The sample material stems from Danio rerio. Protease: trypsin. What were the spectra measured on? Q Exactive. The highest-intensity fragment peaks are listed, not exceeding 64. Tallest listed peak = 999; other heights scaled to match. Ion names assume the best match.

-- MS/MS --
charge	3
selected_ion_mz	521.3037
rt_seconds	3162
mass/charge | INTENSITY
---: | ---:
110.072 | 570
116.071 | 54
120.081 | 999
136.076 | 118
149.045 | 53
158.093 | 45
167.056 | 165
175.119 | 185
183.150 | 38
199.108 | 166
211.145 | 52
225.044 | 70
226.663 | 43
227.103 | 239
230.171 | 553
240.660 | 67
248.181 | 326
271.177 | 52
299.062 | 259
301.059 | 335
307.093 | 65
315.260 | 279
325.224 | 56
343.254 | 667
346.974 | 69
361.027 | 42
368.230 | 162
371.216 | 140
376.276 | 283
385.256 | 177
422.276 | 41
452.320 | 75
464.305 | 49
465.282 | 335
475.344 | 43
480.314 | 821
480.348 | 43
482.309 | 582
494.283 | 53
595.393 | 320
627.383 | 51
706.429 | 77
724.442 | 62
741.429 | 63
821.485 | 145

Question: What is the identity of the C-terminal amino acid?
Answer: Arginine (R).

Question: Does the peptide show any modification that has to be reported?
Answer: Yes. Present: a TMT 6/10/11-plex tag on the N-terminus.

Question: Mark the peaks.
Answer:
120.081,Imm-F
480.314,b2
343.254,b1
482.309,y4
110.072,Imm-H
230.171,intact tag
465.282,y4-NH3
595.393,y5
315.260,a1
227.103,internal PE
175.119,y1
385.256,y3
199.108,internal PE-CO
368.230,y3-NH3
821.485,y7
371.216,b4²⁺
706.429,y6-H2O
452.320,a2
240.660,b2²⁺
741.429,b4
724.442,y6
211.145,internal LP
271.177,y2-NH3
627.383,b3
158.093,y1-NH3
183.150,internal LP-CO

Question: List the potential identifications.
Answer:
1) [TMT6plex]-IHFNPELPPLR (0.99)

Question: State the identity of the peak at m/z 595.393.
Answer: Ion: y5. m/z: 595.393. Corresponds to the last 5 residues (LPPLR), charge 1+.